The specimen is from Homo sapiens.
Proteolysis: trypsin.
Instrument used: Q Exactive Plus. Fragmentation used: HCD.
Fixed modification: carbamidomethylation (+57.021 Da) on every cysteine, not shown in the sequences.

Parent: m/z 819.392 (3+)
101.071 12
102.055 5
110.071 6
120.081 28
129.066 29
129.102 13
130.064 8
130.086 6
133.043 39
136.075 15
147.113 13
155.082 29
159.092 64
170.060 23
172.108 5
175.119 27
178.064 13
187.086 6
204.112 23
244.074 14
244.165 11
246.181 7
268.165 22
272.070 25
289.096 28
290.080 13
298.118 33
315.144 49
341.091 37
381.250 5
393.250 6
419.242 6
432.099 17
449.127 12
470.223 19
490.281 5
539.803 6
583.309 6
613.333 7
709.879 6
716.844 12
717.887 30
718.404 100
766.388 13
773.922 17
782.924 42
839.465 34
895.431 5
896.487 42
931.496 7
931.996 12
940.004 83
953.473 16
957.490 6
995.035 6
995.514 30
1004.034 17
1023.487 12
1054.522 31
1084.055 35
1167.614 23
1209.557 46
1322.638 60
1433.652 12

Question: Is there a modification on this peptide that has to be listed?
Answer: Modifications to report: none.

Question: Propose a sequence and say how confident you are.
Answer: {"ECCQSNLEPLFAGYIETLRR": "high"}

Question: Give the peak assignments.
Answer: 101.07 (immonium Q), 102.06 (a1+), 120.08 (immonium F), 129.07 (AG internal), 133.04 (immonium C(cam)), 136.08 (immonium Y), 175.12 (y1+), 272.07 (b2-H2O+), 289.10 (CQ internal), 290.08 (b2+), 432.10 (b3-H2O+), 449.13 (CCQ internal), 539.80 (y9++), 613.33 (y10++), 718.40 (y12++), 773.92 (y13-H2O++), 782.92 (y13++), 839.47 (y14++), 896.49 (y15++), 931.50 (y16-NH3++), 932.00 (y16-NH3++ M+1), 940.00 (y16++), 995.04 (y17-H2O++), 995.51 (y17-NH3++), 1004.03 (y17++), 1084.06 (y18++)

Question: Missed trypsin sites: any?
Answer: Yes: after R19 (1 in all).

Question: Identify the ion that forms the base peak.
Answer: It is y12++ at m/z 718.404: the last 12 residues (PLFAGYIETLRR), charge 2+.